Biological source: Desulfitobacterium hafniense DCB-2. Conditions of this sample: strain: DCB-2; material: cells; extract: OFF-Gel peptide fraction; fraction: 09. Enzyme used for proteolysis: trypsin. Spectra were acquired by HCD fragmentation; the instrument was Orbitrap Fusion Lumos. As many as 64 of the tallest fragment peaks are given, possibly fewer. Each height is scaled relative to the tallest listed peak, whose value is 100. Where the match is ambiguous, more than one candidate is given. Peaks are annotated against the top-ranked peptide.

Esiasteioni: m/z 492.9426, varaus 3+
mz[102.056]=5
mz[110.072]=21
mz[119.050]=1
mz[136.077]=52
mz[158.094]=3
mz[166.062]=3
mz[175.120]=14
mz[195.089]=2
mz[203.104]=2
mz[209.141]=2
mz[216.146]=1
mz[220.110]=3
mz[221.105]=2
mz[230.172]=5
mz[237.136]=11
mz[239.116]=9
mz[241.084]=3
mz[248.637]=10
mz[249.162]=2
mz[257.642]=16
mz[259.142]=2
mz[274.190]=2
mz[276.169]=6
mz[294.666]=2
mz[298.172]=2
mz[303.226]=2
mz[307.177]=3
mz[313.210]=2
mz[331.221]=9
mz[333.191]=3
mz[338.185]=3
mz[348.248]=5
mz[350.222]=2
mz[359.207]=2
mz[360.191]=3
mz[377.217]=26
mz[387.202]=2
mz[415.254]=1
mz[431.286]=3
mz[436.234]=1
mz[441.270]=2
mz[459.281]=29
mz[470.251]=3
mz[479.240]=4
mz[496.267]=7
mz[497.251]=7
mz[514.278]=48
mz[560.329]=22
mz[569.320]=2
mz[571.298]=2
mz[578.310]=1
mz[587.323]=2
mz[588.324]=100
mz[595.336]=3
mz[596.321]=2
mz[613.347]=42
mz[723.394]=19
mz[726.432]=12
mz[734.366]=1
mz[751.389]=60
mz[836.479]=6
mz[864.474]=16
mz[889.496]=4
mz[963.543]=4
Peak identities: 102.056 is imm E, 110.072 is imm H, 136.077 is imm Y, 158.094 is y1-NH3, 175.120 is y1, 203.104 is internal-TT, 209.141 is internal-VH-CO, 221.105 is internal-HT-H2O, 230.172 is tag ion, 237.136 is internal-VH, 239.116 is internal-HT, 248.637 is y4-H2O²⁺, 257.642 is y4²⁺, 259.142 is y2-NH3, 276.169 is y2, 298.172 is y5-H2O²⁺, 303.226 is a1, 307.177 is y5²⁺, 331.221 is b1, 338.185 is internal-VHT, 350.222 is internal-IVH, 359.207 is y3-H2O, 360.191 is y3-NH3, 377.217 is y3, 431.286 is a2, 441.270 is b2-H2O, 459.281 is b2, 496.267 is y4-H2O, 497.251 is y4-NH3, 514.278 is y4, 560.329 is a3, 571.298 is b3-NH3, 588.324 is b3, 595.336 is y5-H2O, 596.321 is y5-NH3, 613.347 is y5, 723.394 is a4, 726.432 is y6, 734.366 is b4-NH3, 751.389 is b4, 836.479 is a5, 864.474 is b5, 889.496 is y7, 963.543 is b6
First choice: [+229.1629]-TQEYIVHTTR 99%
PTMs: a TMT 6/10/11-plex tag on the N-terminus; Theoretical neutral mass: 1475.7935 Da; Mass error: +8.4 ppm; Share of listed intensity explained: 93%; Bond coverage: 9 of 9; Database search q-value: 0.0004; Taxon: Desulfitobacterium hafniense; Order not shown by the fragments: none